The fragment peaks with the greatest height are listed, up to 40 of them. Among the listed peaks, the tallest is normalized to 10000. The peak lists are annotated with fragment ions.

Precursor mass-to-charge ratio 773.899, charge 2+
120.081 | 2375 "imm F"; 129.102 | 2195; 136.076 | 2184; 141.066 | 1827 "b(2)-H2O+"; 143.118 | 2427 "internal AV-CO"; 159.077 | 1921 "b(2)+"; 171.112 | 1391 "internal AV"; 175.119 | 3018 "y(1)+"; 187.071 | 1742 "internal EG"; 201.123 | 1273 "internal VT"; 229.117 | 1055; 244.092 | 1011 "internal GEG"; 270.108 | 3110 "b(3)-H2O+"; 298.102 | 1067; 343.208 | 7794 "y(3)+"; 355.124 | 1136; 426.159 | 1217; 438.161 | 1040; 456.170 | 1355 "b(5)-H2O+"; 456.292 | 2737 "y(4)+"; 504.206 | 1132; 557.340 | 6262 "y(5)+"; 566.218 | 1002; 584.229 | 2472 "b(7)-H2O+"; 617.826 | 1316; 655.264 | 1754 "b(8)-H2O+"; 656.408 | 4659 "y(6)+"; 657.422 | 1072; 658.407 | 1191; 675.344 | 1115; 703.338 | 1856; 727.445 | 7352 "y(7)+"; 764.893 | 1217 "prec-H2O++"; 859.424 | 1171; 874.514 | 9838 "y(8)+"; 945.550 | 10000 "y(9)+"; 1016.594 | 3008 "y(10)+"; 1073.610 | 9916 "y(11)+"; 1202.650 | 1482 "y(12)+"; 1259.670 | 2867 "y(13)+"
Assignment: GTEGEGAAFAVTLPAR [99%]
PTMs: none | Explained intensity: 82% | Cleavages seen: 13 of 15 | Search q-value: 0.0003 | Peptide ends: one end was not made by the enzyme

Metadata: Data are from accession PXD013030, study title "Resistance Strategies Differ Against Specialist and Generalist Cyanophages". Conditions of this sample: organism: Synechococcus; treatment: cyanophage infection. Digested with trypsin. Peptides were fragmented with HCD and the spectra were recorded on Q Exactive.